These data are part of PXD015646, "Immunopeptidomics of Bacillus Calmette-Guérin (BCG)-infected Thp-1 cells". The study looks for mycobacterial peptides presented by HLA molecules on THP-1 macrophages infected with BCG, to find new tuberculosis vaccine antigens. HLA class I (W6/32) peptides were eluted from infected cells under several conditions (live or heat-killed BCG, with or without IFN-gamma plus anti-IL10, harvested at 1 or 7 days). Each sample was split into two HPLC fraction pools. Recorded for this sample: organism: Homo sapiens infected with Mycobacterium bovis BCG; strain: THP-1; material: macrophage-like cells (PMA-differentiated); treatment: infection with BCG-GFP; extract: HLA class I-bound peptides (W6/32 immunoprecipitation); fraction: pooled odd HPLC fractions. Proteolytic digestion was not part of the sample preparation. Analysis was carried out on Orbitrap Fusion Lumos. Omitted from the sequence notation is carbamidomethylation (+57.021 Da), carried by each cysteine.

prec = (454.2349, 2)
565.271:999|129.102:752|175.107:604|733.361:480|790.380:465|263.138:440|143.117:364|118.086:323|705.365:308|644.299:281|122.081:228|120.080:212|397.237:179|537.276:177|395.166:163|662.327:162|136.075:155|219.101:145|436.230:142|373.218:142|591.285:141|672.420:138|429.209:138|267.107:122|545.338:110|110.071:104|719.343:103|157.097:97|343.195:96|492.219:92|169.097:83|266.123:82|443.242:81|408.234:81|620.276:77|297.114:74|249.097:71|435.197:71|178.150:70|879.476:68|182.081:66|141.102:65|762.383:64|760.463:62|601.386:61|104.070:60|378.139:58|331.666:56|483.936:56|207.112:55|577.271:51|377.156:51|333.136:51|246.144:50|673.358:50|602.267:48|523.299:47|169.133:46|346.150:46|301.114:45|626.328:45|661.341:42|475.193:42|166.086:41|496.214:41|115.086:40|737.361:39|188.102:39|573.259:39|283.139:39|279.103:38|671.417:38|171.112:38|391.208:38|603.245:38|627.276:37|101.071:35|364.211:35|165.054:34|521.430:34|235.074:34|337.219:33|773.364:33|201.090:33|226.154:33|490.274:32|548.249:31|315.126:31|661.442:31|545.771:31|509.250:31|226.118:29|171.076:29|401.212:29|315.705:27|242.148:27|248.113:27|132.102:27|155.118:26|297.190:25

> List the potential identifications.
1. GLQHEPAGV, probability 0.99

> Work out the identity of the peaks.
imm. Q: 101.071
imm. H: 110.071
y1: 118.086
a2: 143.117
y2-H2O: 157.097
b2: 171.112
y2: 175.107
int(PAG): 226.118
y3: 246.144
b5^2: 283.139
b6^2: 331.666
y4: 343.195
int(QHE-H2O): 377.156
int(QHE): 395.166
a4: 408.234
int(HEPA): 435.197
b4: 436.230
int(QHEP): 492.219
a5: 537.276
b5-NH3: 548.249
b5: 565.271
y6-H2O: 591.285
b6: 662.327
a7: 705.365
y7-H2O: 719.343
b7: 733.361
y7: 737.361
a8: 762.383
b8: 790.380